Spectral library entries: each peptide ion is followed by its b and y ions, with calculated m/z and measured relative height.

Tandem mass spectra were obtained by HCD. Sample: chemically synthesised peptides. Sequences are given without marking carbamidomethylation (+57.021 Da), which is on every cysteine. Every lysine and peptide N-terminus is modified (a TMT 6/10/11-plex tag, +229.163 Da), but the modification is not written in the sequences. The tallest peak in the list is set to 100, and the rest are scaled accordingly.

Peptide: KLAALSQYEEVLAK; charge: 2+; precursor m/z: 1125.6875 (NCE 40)
[376.276,100] "y1"
[447.313,58] "y2"
[560.397,35] "y3"
[585.884,31] "b7++"
[587.428,91] "b1"
[659.465,27] "y4"
[667.416,15] "b8++"
[700.512,42] "b2"
[731.937,32] "b9++"
[771.549,48] "b3"
[788.508,13] "y5"
[796.458,45] "b10++"
[842.586,49] "b4"
[917.551,11] "y6"
[955.670,44] "b5"
[1042.703,21] "b6"
[1170.761,28] "b7"
[1462.867,15] "b9"
[1591.910,18] "b10"
[1663.947,10] "y13"

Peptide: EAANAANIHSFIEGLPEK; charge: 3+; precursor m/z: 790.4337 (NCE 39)
[301.689,2] "y3++"
[359.213,7] "b1"
[376.276,29] "y1"
[430.250,6] "b2"
[501.287,7] "b3"
[505.318,4] "y2"
[561.299,23] "b9++"
[602.371,100] "y3"
[604.815,28] "b10++"
[615.330,20] "b4"
[678.349,4] "b11++"
[686.367,20] "b5"
[715.455,7] "y4"
[734.891,4] "b12++"
[757.404,23] "b6"
[772.477,20] "y5"
[799.412,2] "b13++"
[827.923,5] "b14++"
[871.447,62] "b7"
[901.519,17] "y6"
[984.531,31] "b8"
[1014.603,8] "y7"
[1161.672,5] "y8"
[1248.704,7] "y9"
[1385.763,1] "y10"

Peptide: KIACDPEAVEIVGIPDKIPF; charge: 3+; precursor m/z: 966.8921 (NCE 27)
[263.139,16] "y2"
[376.223,1] "y3"
[473.284,17] "y6++"
[523.807,42] "b5++"
[529.826,2] "y7++"
[572.333,1] "b6++"
[636.855,8] "b7++"
[672.373,23] "b8++"
[721.908,32] "b9++"
[733.481,7] "y4"
[786.429,100] "b10++"
[842.971,68] "b11++"
[848.508,2] "y5"
[878.508,2] "y14++"
[892.505,37] "b12++"
[921.016,62] "b13++"
[945.561,69] "y6"
[977.558,16] "b14++"
[1046.607,9] "b5"
[1058.645,5] "y7"
[1115.666,23] "y8"
[1214.735,9] "y9"
[1318.769,3] "b18++"
[1327.819,2] "y10"
[1343.739,1] "b8"
[1442.808,1] "b9"
[1456.861,2] "y11"
[1571.850,1] "b10"

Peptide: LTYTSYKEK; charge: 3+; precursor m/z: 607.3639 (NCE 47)
[343.254,100] "b1"
[376.276,95] "y1"
[444.302,78] "b2"
[505.318,61] "y2"
[513.323,6] "y4++"
[556.839,9] "y5++"
[607.363,63] "y6++"
[688.895,11] "y7++"
[708.413,36] "b4"
[739.419,9] "y8++"
[795.445,27] "b5"
[958.508,16] "b6"

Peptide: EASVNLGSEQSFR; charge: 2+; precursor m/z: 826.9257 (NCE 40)
[175.119,81] "y1"
[322.187,16] "y2"
[359.213,97] "b1"
[409.219,16] "y3"
[430.250,56] "b2"
[517.282,91] "b3"
[537.278,38] "y4"
[616.350,44] "b4"
[666.321,7] "y5"
[730.393,100] "b5"
[753.353,7] "y6"
[810.374,25] "y7"
[843.477,23] "b6"
[900.499,21] "b7"
[923.458,18] "y8"
[987.531,12] "b8"
[1037.501,21] "y9"
[1116.573,10] "b9"
[1136.569,11] "y10"
[1223.601,16] "y11"
[1244.632,3] "b10"
[1294.639,28] "y12"

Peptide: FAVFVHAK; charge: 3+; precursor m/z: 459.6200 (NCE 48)
[292.690,7] "y3++"
[376.276,29] "y1"
[377.239,44] "b1"
[447.313,52] "y2"
[448.276,100] "b2"
[547.344,59] "b3"
[584.372,8] "y3"
[694.413,14] "b4"
[793.481,1] "b5"

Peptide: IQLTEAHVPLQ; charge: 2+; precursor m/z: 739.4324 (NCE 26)
[147.076,13] "y1"
[260.160,5] "y2"
[343.254,2] "b1"
[357.213,83] "y3"
[456.282,7] "y4"
[471.313,1] "b2"
[511.795,52] "b7++"
[561.329,43] "b8++"
[584.397,1] "b3"
[593.341,1] "y5"
[609.856,5] "b9++"
[664.378,2] "y6"
[666.398,21] "b10++"
[685.445,2] "b4"
[814.487,9] "b5"
[885.524,24] "b6"
[1022.583,47] "b7"
[1121.652,100] "b8"

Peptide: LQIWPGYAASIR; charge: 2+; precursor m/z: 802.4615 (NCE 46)
[175.119,37] "y1"
[288.203,6] "y2"
[343.254,66] "b1"
[375.235,5] "y3"
[446.272,5] "y4"
[471.313,100] "b2"
[517.309,5] "y5"
[584.397,37] "b3"
[680.373,3] "y6"
[737.394,3] "y7"
[770.476,16] "b4"
[834.447,19] "y8"
[924.550,7] "b6"
[1020.526,6] "y9"
[1087.614,1] "b7"
[1133.610,3] "y10"
[1261.669,2] "y11"

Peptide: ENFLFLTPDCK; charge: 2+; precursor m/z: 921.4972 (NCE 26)
[359.213,21] "b1"
[376.276,10] "y1"
[473.256,15] "b2"
[536.306,100] "y2"
[620.324,31] "b3"
[651.333,3] "y3"
[733.408,53] "b4"
[748.386,99] "y4"
[849.434,63] "y5"
[880.477,51] "b5"
[962.518,36] "y6"
[993.561,51] "b6"
[1094.608,61] "b7"
[1109.586,41] "y7"
[1222.670,16] "y8"
[1306.688,42] "b9"
[1369.739,6] "y9"
[1466.719,4] "b10"
[1483.782,9] "y10"

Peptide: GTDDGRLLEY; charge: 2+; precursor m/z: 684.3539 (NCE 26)
[182.081,2] "y1"
[287.192,3] "b1"
[311.124,2] "y2"
[388.239,3] "b2"
[416.212,14] "b6++"
[472.754,5] "b7++"
[503.266,40] "b3"
[529.296,10] "b8++"
[593.817,63] "b9++"
[618.293,100] "b4"
[750.414,95] "y6"
[865.441,43] "y7"
[980.468,3] "y8"
[1081.516,4] "y9"

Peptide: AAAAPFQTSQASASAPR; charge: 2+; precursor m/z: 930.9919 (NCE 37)
[175.119,9] "y1"
[272.172,14] "y2"
[301.207,40] "b1"
[343.209,6] "y3"
[372.244,57] "b2"
[430.241,6] "y4"
[443.282,100] "b3"
[501.278,5] "y5"
[514.319,80] "b4"
[588.310,5] "y6"
[611.371,3] "b5"
[659.347,7] "y7"
[674.336,2] "y13++"
[758.440,10] "b6"
[787.406,6] "y8"
[874.438,12] "y9"
[886.498,9] "b7"
[975.485,16] "y10"
[987.546,3] "b8"
[1074.578,3] "b9"
[1103.544,10] "y11"
[1202.637,3] "b10"
[1250.612,7] "y12"
[1273.674,3] "b11"
[1347.665,75] "y13"
[1360.706,1] "b12"
[1418.702,21] "y14"
[1489.739,15] "y15"
[1518.775,2] "b14"
[1560.776,15] "y16"
[1589.812,1] "b15"

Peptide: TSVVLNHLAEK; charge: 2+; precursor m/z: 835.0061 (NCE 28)
[376.276,100] "y1"
[517.318,100] "b3"
[576.355,100] "y3"
[616.387,100] "b4"

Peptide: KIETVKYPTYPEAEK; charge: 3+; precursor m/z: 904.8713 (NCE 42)
[376.276,74] "y1"
[415.281,8] "b3++"
[465.805,8] "b4++"
[505.318,28] "y2"
[576.355,48] "y3"
[587.428,66] "b1"
[693.968,56] "b6++"
[700.512,20] "b2"
[705.398,12] "y4"
[775.500,23] "b7++"
[802.451,100] "y5"
[829.555,32] "b3"
[874.550,14] "b9++"
[930.602,30] "b4"
[965.514,14] "y6"
[1029.671,25] "b5"
[1066.562,7] "y7"
[1163.615,27] "y8"
[1326.678,6] "y9"
[1386.929,4] "b6"